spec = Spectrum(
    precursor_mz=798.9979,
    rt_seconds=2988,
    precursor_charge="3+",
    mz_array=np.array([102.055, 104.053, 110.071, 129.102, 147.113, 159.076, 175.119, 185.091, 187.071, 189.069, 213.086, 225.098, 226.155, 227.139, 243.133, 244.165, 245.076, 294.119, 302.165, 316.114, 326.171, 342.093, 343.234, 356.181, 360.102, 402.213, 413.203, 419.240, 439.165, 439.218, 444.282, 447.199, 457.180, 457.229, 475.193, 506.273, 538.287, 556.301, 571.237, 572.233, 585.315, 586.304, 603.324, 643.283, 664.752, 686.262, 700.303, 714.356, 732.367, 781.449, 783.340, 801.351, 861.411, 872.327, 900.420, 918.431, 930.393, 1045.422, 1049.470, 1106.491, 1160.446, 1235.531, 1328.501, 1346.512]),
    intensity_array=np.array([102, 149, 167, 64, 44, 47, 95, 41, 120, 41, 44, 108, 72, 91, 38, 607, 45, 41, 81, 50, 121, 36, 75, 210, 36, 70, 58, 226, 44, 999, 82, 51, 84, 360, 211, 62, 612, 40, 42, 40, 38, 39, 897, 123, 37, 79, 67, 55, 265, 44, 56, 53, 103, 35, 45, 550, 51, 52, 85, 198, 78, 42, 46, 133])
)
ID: HSSYPAGTEDDEGMGEEPSPFR, very strong
PTMs: none; Formula: C100H143N27O40S; Calculated mass: 2393.9706 Da; Error: +0.5 ppm; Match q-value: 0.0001; Protein: Bcl2-associated agonist of cell death (BAD, Q92934); Location: 73-94; Precursor neutral mass: 2393.972 Da
Annotation: imm(E) at 102.055 | imm(M) at 104.053 | imm(H) at 110.071 | int. GT at 159.076 | y1+ at 175.119 | int. PS at 185.091 | int. EG at 187.071 | int. GM at 189.069 | b2+ at 225.098 | int. ED at 245.076 | b3-H2O+ at 294.119 | y5++ at 302.165 | int. GEE at 316.114 | int. EDD-H2O at 342.093 | int. EDD at 360.102 | y3-NH3+ at 402.213 | y3+ at 419.240 | a4+ at 447.199 | b4-H2O+ at 457.180 | b4+ at 475.193 | y4+ at 506.273 | int. PAGTED at 571.237 | y5-H2O+ at 585.315 | y5+ at 603.324 | b6+ at 643.283 | b13-H2O++ at 664.752 | b7+ at 700.303 | y6-H2O+ at 714.356 | y6+ at 732.367 | b8-H2O+ at 783.340 | b8+ at 801.351 | y7+ at 861.411 | y8-H2O+ at 900.420 | y8+ at 918.431 | b9+ at 930.393 | b10+ at 1045.422 | y9+ at 1049.470 | y10+ at 1106.491 | b11+ at 1160.446 | y11+ at 1235.531 | b13-H2O+ at 1328.501 | b13+ at 1346.512

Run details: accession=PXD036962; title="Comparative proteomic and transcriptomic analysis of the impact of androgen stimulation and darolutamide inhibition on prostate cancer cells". The sample was taken from Homo sapiens. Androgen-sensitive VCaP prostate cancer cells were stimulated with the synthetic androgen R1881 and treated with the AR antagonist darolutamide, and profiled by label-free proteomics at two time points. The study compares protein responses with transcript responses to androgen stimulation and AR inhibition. Recorded for this sample: strain: VCaP; material: prostate cancer cell line. Cleaved with trypsin. Instrument: Q Exactive Plus, HCD.